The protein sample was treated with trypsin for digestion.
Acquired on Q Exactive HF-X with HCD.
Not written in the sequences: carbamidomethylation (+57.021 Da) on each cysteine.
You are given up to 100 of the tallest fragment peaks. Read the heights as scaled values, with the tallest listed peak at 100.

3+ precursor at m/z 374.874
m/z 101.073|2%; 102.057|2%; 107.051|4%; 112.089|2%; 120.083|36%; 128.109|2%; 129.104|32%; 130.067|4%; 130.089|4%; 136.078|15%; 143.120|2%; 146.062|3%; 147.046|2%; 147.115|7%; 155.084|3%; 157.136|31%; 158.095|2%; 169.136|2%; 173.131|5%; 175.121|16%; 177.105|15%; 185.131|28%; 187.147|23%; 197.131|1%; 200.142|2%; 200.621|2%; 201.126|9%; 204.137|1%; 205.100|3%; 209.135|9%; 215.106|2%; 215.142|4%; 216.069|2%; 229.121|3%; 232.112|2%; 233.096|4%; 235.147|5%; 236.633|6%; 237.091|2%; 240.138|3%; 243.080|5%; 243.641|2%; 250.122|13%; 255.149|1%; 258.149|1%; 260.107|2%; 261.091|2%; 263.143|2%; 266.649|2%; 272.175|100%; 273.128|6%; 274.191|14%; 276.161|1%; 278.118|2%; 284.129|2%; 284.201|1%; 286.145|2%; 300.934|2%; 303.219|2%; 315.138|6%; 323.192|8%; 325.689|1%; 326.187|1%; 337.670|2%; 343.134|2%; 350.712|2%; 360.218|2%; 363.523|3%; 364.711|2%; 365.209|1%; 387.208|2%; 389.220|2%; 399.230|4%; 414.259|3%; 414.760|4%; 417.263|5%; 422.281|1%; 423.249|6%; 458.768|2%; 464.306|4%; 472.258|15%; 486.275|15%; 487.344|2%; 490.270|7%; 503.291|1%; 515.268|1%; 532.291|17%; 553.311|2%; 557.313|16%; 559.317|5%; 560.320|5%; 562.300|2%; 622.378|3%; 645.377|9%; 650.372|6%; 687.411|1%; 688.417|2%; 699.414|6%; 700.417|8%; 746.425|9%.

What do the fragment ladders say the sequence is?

Since the precursor at m/z 374.874 has charge 3+, its neutral mass is 1121.600 Da.

y-ion ladder, read starting at the C-terminus, from H2O plus a proton (19.018):
y1 175.121: +156.103 = R
y2 303.219: +128.098 = K
y3 417.263: +114.044 = N
y4 532.291: +115.028 = D
y5 645.377: +113.086 = L/I
y6 746.425: +101.048 = T
The gap from the last y ion to the whole peptide (MH+) is 376.18, which corresponds to a stretch that the mass alone does not identify

Putting the steps together: [376.18 Da]TLDNKR. This is not a full sequence. Leu and Ile weigh the same, so both are written L.

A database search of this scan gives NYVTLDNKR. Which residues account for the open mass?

376.18 = NYV (calculated 376.175)
Peptide mass: 1121.583 Da (calculated).

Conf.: 99%
Fragment matches: R-NH3 immonium = 112.089, Y immonium = 136.078, y1-NH3 = 158.095, y1 = 175.121, y3-NH3^2 = 200.621, y3^2 = 209.135, a2 = 250.122, b2-H2O = 260.107, b2-NH3 = 261.091, y4^2 = 266.649, b2 = 278.118, y2 = 303.219, y5^2 = 323.192, y6-H2O^2 = 364.711, y3 = 417.263, y7^2 = 423.249, y4-NH3 = 515.268, y4 = 532.291, y5 = 645.377, y6 = 746.425